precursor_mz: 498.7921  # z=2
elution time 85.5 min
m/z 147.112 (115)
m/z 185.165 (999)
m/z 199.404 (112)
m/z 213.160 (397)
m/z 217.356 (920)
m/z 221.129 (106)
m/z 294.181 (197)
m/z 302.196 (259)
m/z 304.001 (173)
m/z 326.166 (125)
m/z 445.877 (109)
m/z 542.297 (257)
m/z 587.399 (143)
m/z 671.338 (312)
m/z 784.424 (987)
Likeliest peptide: VIIETFFK 0.99
Modified residues: none | Calculated monoisotopic mass: 995.5692 Da | Error: +0.5 ppm | Intensity explained: 63% | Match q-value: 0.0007 | Protein's organism: Bos taurus | Precursor neutral mass: 995.570 Da
Interpreted peaks:
| m/z | ion |
|---|---|
| 147.112 | y1 |
| 185.165 | a2 |
| 213.160 | b2 |
| 294.181 | y2 |
| 542.297 | y4 |
| 671.338 | y5 |
| 784.424 | y6 |

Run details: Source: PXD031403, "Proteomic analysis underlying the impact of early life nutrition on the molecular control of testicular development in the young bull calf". The sample analysed here came from Bos taurus. Experimental condition: material: testes parenchyma. The protease used was trypsin. The spectra come from Q Exactive, and fragmentation was by HCD.